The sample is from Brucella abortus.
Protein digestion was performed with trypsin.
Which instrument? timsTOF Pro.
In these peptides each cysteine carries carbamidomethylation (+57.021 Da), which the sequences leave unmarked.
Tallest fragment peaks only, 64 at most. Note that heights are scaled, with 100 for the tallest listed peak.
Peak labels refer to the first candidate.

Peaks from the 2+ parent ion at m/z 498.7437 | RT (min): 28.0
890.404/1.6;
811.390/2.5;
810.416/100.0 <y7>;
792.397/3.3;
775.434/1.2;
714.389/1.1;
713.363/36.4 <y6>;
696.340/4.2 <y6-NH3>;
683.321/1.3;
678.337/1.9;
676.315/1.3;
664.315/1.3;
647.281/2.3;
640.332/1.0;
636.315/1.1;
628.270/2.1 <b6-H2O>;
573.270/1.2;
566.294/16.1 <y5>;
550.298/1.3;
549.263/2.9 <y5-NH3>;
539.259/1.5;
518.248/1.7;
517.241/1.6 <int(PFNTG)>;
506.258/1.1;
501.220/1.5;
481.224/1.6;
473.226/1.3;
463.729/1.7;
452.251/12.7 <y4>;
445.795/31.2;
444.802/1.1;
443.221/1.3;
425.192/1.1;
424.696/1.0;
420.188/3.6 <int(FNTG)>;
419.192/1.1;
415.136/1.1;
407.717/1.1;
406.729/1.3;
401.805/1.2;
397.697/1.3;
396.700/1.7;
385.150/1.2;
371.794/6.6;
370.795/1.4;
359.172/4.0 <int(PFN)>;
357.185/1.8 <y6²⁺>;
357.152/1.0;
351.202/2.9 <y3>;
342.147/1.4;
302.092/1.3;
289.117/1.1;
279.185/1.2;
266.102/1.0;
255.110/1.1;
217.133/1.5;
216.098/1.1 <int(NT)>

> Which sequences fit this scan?
ADPFNTGFK
Posterior probability: 99%

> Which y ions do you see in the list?
y3, y4, y5, y6 and y7.

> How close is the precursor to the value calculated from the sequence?
Taking 498.7429 as the calculated m/z, the error equals +1.6 ppm.

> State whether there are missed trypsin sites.
Missed cleavages: none.

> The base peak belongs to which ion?
It is y7 at m/z 810.416: the last 7 residues (PFNTGFK), charge 1+.